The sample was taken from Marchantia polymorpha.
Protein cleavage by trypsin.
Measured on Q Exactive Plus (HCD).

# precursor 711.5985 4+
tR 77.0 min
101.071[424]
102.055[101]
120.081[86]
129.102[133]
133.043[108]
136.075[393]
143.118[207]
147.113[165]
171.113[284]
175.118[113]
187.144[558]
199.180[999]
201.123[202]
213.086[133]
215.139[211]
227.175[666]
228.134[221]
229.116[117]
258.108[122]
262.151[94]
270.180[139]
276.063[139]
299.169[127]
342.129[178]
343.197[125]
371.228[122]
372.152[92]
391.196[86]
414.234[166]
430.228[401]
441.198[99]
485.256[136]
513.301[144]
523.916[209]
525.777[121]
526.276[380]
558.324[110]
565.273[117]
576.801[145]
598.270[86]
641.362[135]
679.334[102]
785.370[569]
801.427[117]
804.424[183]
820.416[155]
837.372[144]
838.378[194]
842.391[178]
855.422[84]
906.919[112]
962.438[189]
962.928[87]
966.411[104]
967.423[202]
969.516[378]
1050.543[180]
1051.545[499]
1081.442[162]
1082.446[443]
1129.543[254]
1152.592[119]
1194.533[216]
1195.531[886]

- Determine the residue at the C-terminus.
  K, that is, lysine.

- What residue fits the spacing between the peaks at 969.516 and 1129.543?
  The distance between the peaks is 160.027, which fits the residue mass of cysteine (C) with carbamidomethylation, 160.031.

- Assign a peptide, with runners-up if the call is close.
  TLQAVQYVQENPDEVC(+57.02)PAGWKPGEK
Assignment confidence: confident

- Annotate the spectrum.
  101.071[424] imm(Q)
102.055[101] imm(E)
120.081[86] unassigned
129.102[133] y1-H2O
133.043[108] imm(C(cam))
136.075[393] imm(Y)
143.118[207] unassigned
147.113[165] y1
171.113[284] unassigned
175.118[113] unassigned
187.144[558] a2
199.180[999] unassigned
201.123[202] unassigned
213.086[133] unassigned
215.139[211] b2
227.175[666] unassigned
228.134[221] unassigned
229.116[117] unassigned
258.108[122] unassigned
262.151[94] unassigned
270.180[139] unassigned
276.063[139] unassigned
299.169[127] internal-QAV
342.129[178] internal-PDE
343.197[125] b3
371.228[122] unassigned
372.152[92] internal-QEN
391.196[86] internal-VQY
414.234[166] b4
430.228[401] y4
441.198[99] internal-PDEV
485.256[136] y9²⁺
513.301[144] b5
523.916[209] y14³⁺
525.777[121] unassigned
526.276[380] unassigned
558.324[110] y5
565.273[117] y10²⁺
576.801[145] unassigned
598.270[86] unassigned
641.362[135] b6
679.334[102] y12²⁺
785.370[569] y14²⁺
801.427[117] y7
804.424[183] b7
820.416[155] unassigned
837.372[144] unassigned
838.378[194] unassigned
842.391[178] y15²⁺
855.422[84] unassigned
906.919[112] y16²⁺
962.438[189] y17-NH3²⁺
962.928[87] unassigned
966.411[104] unassigned
967.423[202] unassigned
969.516[378] y9
1050.543[180] unassigned
1051.545[499] unassigned
1081.442[162] unassigned
1082.446[443] unassigned
1129.543[254] y10
1152.592[119] unassigned
1194.533[216] unassigned
1195.531[886] unassigned

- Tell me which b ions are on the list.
  b2, b3, b4, b5, b6 and b7.

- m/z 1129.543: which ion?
  m/z 1129.543 is y10: the last 10 residues (CPAGWKPGEK), charge 1+.

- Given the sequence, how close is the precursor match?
  Theoretical m/z = 711.5972, thus error = +1.9 ppm.

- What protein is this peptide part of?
  thioredoxin-dependent peroxiredoxin (Mp_1g11790, A0AAF6AP48), residues 263 to 287 (not unique: other genes encoding it, 1).